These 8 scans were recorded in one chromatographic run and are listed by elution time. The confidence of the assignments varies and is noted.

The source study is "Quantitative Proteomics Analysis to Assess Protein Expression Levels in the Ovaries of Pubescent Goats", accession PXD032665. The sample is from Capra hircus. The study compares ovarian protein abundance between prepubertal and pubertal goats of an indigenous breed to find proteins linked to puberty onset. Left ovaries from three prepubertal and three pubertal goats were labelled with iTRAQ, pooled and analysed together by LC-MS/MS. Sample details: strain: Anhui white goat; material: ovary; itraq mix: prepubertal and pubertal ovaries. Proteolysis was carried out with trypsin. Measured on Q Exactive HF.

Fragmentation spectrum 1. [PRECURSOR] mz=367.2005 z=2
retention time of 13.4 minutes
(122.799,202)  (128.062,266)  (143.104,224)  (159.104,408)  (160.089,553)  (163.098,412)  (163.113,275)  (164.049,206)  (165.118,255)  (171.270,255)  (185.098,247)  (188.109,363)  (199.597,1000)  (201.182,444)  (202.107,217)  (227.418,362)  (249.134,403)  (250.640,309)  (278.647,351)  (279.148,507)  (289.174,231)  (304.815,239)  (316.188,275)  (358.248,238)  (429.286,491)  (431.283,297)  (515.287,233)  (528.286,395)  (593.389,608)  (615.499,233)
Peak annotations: no ion series assigned
Peptide call: unassigned

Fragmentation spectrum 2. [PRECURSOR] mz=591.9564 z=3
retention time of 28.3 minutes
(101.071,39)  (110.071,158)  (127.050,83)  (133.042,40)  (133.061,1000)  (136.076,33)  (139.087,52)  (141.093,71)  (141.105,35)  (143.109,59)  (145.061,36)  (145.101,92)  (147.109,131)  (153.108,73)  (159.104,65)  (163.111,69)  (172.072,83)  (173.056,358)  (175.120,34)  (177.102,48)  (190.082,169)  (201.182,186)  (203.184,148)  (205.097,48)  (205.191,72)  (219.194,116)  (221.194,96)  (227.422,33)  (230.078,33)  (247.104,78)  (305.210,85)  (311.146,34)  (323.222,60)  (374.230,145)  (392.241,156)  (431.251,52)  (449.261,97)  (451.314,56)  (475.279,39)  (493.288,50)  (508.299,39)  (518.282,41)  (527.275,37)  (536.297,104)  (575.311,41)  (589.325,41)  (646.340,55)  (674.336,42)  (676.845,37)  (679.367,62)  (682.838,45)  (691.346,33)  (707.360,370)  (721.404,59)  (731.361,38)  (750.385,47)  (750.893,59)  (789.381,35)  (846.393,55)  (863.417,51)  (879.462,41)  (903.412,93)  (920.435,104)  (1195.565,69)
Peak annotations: no ion series assigned
Peptide call: not identified

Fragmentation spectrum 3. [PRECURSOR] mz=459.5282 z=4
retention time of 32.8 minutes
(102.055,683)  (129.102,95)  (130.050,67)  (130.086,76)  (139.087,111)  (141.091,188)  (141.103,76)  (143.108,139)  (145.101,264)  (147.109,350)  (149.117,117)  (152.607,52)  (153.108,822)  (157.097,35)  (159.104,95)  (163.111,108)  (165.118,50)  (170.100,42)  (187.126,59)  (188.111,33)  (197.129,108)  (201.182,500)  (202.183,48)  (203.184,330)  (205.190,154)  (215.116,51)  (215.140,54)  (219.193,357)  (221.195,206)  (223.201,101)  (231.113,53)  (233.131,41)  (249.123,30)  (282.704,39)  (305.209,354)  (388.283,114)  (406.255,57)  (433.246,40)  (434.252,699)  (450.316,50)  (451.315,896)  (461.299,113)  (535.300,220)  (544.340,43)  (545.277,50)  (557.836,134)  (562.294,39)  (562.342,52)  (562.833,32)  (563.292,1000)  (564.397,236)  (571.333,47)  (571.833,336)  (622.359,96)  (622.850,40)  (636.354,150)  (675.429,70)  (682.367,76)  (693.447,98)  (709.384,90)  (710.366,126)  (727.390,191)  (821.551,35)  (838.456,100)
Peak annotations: 451.315 = y1 +K[iTRAQ8plex], 564.397 = y2 +L, 282.704 = y2^2, 693.447 = y3 +E, 434.252 = b1 +[iTRAQ8plex]-E, 563.292 = b2 +E, 710.366 = b3 +F, 571.833 = b4^2 +K[iTRAQ8plex], 636.354 = b5^2 +E, 675.429 = y3-H2O, 545.277 = b2-H2O, 562.833 = b4-H2O^2, 406.255 = a1, 535.300 = a2, 682.367 = a3, 838.456 = int. EFK[iTRAQ8plex]E, 102.055 = immonium E, 305.209 = intact tag
Peptide call: [iTRAQ8plex]-EEFK[iTRAQ8plex]ELK[iTRAQ8plex]
Confidence in the match: 90%

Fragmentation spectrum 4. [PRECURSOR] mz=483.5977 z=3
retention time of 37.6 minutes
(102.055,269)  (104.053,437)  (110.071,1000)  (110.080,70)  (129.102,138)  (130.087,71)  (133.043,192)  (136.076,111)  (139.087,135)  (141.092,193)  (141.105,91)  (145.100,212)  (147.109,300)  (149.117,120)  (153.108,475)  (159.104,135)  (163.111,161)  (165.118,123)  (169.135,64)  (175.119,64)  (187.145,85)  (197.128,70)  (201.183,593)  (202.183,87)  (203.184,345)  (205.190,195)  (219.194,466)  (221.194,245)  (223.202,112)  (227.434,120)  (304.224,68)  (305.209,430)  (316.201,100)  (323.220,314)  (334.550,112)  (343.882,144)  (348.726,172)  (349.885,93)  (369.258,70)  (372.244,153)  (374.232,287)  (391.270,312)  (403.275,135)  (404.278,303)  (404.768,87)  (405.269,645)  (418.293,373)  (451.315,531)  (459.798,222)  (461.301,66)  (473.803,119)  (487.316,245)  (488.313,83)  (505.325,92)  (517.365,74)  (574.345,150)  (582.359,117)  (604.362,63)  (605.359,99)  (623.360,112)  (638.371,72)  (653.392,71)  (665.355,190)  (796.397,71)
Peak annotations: 451.315 = y1 +K[iTRAQ8plex], 582.359 = y2 +M, 653.392 = y3 +A, 418.293 = b1 +[iTRAQ8plex]-L, 505.325 = b2 +S, 665.355 = b3 +C[Carbamidomethyl], 796.397 = b4 +M, 487.316 = b2-H2O, 104.053 = immonium M, 133.043 = immonium C(cam), 305.209 = intact tag
Peptide call: [iTRAQ8plex]-LSC[Carbamidomethyl]MAMK[iTRAQ8plex]
Confidence in the match: 90%

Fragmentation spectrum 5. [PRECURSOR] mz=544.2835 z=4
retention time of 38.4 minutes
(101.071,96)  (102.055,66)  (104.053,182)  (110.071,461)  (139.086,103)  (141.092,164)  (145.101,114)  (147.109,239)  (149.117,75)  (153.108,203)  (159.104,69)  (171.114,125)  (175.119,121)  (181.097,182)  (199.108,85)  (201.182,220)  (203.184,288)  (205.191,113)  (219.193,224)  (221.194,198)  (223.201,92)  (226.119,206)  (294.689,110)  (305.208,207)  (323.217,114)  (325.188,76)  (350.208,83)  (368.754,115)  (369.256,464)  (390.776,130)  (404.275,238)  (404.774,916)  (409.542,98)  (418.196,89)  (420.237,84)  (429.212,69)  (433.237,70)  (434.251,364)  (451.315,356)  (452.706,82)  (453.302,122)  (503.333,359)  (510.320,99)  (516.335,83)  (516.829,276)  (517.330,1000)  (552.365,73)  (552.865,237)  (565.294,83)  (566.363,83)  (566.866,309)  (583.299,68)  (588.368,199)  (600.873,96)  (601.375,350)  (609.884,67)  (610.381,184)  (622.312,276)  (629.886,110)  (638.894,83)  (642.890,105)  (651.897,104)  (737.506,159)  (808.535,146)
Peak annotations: 451.315 = y1 +K[iTRAQ8plex], 588.368 = y2 +H, 294.689 = y2^2, 434.251 = b1 +[iTRAQ8plex]-E, 565.294 = b2 +M, 622.312 = b3 +G, 350.208 = y3-NH3^2, 101.071 = immonium Q, 102.055 = immonium E, 104.053 = immonium M, 110.071 = immonium H, 305.208 = intact tag
Peptide call: [iTRAQ8plex]-EMGFTNMTEIQHK[iTRAQ8plex]
Confidence in the match: 40%
Also possible: something unlisted (60%)

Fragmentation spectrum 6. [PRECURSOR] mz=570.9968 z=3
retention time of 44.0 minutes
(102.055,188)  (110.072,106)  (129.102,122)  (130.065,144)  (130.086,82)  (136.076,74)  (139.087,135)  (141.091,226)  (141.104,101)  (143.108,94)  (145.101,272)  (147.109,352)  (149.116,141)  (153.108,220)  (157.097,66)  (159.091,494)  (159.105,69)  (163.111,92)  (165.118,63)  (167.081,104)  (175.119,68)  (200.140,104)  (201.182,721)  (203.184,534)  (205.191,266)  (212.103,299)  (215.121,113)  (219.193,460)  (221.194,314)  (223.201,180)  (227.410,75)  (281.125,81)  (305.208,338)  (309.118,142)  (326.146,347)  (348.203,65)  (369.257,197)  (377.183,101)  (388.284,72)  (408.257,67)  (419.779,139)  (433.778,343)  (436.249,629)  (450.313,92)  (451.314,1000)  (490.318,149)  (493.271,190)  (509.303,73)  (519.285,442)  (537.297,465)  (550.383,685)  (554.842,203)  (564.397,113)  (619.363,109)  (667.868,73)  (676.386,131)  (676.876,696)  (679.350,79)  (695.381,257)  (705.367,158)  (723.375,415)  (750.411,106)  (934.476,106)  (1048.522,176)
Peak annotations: 451.314 = y1 +K[iTRAQ8plex], 550.383 = y2 +V, 436.249 = b1 +[iTRAQ8plex]-M, 537.297 = b2 +T, 723.375 = b3 +W, 934.476 = b5 +PN, 519.285 = b2-H2O, 705.367 = b3-H2O, 408.257 = a1, 509.303 = a2, 695.381 = a3, 326.146 = int. PNN, 159.091 = immonium W, 305.208 = intact tag
Peptide call: [iTRAQ8plex]-MTWPNNIVK[iTRAQ8plex]
Confidence in the match: 95%

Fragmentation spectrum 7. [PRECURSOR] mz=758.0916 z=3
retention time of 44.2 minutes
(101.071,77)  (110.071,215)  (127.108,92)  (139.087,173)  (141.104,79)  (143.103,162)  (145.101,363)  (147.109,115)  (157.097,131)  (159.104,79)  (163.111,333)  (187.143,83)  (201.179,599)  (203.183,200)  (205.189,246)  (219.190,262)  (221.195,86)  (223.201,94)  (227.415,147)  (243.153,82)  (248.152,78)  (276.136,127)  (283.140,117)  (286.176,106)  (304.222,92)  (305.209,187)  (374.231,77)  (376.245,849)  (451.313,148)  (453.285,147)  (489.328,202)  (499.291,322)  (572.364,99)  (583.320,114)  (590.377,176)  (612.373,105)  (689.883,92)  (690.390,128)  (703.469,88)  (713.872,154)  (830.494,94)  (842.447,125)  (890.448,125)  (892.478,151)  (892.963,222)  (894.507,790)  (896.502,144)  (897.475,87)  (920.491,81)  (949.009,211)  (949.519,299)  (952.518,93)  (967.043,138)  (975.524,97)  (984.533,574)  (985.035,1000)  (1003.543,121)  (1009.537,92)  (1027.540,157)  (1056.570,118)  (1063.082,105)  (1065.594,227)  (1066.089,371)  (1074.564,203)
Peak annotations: no ion series assigned
Peptide call: unknown

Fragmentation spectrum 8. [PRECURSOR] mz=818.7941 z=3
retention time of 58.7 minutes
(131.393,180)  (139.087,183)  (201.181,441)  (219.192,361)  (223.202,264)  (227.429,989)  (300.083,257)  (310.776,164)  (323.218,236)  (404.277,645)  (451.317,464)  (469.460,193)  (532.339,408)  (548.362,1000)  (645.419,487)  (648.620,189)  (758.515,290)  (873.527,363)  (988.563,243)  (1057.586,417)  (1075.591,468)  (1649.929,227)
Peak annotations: 451.317 = y1 +K[iTRAQ8plex], 548.362 = y2 +P, 404.277 = b1 +[iTRAQ8plex]-V, 532.339 = b2 +Q, 645.419 = b3 +L, 758.515 = b4 +L, 873.527 = b5 +D, 988.563 = b6 +D, 1075.591 = b7 +S, 1057.586 = b7-H2O
Peptide call: [iTRAQ8plex]-VQLLDDSVELFDVEPK[iTRAQ8plex]
Confidence in the match: 90%